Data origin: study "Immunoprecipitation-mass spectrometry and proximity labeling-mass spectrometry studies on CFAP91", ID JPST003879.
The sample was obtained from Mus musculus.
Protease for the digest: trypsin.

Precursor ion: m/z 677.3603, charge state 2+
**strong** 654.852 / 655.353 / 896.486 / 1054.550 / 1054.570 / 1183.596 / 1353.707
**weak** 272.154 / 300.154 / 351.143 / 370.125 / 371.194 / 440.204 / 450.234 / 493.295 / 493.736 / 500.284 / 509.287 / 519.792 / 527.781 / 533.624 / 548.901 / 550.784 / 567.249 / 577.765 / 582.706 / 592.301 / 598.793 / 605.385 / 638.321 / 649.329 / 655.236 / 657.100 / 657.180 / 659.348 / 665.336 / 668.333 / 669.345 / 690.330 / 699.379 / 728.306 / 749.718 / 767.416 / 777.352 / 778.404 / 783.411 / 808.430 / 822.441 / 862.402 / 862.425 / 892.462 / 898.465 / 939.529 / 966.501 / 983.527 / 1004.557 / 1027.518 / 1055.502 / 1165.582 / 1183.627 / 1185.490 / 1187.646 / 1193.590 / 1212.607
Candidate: [Carbamidomethyl]-IEASLQHEITR
Match confidence: 85%
Elemental formula: C57H96N18O20
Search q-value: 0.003
Source protein: Unconventional myosin-Va (Myo5a, Q99104)
Observed mass: 1352.706 Da
Residues whose order the peaks leave open: H7-R11
Peak annotations:
300.154 → b2
371.194 → b3
500.284 → y4-18
527.781 → y9^2+
592.301 → y10^2+
638.321 → y5-17
655.353 → y5
699.379 → b6
783.411 → y6
896.486 → y7
966.501 → y8-17
983.527 → y8
1054.570 → y9
1165.582 → y10-18
1183.596 → y10
1353.707 → prec